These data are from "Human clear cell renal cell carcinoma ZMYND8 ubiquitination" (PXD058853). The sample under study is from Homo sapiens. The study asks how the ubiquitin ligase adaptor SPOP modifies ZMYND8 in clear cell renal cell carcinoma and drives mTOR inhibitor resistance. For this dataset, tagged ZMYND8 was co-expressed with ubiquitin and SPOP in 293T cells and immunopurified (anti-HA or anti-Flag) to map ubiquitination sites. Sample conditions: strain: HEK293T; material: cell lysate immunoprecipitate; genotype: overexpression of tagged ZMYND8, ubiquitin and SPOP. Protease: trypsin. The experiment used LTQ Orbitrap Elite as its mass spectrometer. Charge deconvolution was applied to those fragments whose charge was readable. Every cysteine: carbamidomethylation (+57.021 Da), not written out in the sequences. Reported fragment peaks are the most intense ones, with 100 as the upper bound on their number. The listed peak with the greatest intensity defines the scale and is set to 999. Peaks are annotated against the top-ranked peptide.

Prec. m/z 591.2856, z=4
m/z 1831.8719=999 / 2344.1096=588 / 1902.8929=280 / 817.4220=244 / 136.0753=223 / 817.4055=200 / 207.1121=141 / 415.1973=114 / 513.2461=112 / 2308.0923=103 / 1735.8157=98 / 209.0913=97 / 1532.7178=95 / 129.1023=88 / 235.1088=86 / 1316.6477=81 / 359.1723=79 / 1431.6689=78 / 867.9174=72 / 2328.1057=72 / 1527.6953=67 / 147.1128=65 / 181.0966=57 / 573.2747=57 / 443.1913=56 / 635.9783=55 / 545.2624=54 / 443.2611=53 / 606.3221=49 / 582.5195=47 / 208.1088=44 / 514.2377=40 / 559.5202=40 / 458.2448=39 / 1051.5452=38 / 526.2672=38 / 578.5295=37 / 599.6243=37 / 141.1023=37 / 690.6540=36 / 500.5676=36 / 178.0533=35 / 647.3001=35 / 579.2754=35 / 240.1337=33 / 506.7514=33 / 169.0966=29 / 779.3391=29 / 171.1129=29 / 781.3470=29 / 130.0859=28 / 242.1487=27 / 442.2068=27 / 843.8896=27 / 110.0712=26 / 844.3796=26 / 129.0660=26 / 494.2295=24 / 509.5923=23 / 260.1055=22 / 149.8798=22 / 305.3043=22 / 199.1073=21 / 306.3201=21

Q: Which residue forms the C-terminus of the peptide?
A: K = lysine.

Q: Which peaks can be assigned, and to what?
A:
147.1128 y1 +K
443.2611 y4 +PAQ
606.3221 y5 +Y
817.4220 y7 +PN
1051.5452 y9 +PH
526.2672 y9++
1316.6477 y11 +HQ
1431.6689 y12 +D
1532.7178 y13 +T
817.4055 y14++ +T
545.2624 y14+++
867.9174 y15++ +T
1831.8719 y16 +P
1902.8929 y17 +A
129.1023 y1-H2O
130.0859 y1-NH3
208.1088 b2-H2O
209.0913 b2-NH3
442.2068 b4-H2O
443.1913 b4-NH3
513.2461 b5-H2O
514.2377 b5-NH3
647.3001 b12-H2O++
1527.6953 b14-H2O
141.1023 internal PA-CO
169.0966 internal PA
171.1129 internal PT-CO
181.0966 internal PT-H2O
199.1073 internal PT
207.1121 internal AY-CO
235.1088 internal AY
110.0712 immonium H
136.0753 immonium Y

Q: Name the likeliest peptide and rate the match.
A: QPAYAPTTTDHQPHPNYPAQK
How sure: 99%

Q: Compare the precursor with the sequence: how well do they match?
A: The calculated m/z comes out at 591.2857, for an error of -0.2 ppm.

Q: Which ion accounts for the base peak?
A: The ion at m/z 1831.8719 is y16, corresponding to the last 16 residues (PTTTDHQPHPNYPAQK), charge 1+.

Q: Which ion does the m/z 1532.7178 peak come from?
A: Ion y13 is the peak at m/z 1532.7178: the last 13 residues (TDHQPHPNYPAQK), charge 1+.